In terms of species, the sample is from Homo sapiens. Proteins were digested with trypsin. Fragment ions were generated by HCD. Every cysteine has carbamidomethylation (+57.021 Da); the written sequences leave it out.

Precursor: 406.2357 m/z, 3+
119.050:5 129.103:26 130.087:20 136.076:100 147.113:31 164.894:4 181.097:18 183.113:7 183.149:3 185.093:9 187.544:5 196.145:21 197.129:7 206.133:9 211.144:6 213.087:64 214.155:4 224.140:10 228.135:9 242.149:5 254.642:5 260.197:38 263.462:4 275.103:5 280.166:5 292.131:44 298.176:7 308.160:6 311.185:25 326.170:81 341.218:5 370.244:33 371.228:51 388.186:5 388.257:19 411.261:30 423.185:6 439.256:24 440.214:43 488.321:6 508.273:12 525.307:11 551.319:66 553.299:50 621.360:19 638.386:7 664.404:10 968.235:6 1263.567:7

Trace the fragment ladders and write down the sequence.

The precursor appears at m/z 406.2357 with charge 3+; its neutral mass is 1215.685 Da.

y ladder, read from the C-terminal end, beginning with water plus a proton (19.018):
y1 147.113: +128.095 = K
y2 260.197: +113.084 = L/I
y3 388.257: +128.060 = Q
y4 551.319: +163.062 = Y
y5 664.404: +113.085 = L/I
The gap from the last y ion to the whole peptide (MH+) is 552.29, which corresponds to a gap (residues unknown)

b series (read from the N-terminus; start 1.007, a proton):
b2 211.144: +210.137 = possibly L/I + P (order not shown)
b3 326.170: +115.026 = D
b4 439.256: +113.086 = L/I
b5 553.299: +114.043 = N

That gives [210.137 Da]DLNLYQLK; these steps do not settle the rest. Leu and Ile weigh the same, so both are written L.

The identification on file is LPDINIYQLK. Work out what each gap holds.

210.137 = LP (calculated 210.137)
Peptide mass: 1215.686 Da (calculated).

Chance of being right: 0.99
Peaks accounted for: 129.103 [y(1)-H2O] | 130.087 [y(1)-NH3] | 136.076 [imm Y] | 147.113 [y(1)] | 183.149 [a(2)] | 185.093 [internal PD-CO] | 211.144 [b(2)] | 213.087 [internal PD] | 214.155 [internal QL-CO] | 228.135 [internal IN] | 242.149 [internal QL] | 260.197 [y(2)] | 292.131 [internal YQ] | 298.176 [a(3)] | 308.160 [b(3)-H2O] | 326.170 [b(3)] | 341.218 [internal INI] | 370.244 [y(3)-H2O] | 371.228 [y(3)-NH3] | 388.257 [y(3)] | 411.261 [a(4)] | 439.256 [b(4)] | 440.214 [internal PDIN] | 525.307 [a(5)] | 551.319 [y(4)] | 553.299 [b(5)] | 664.404 [y(5)]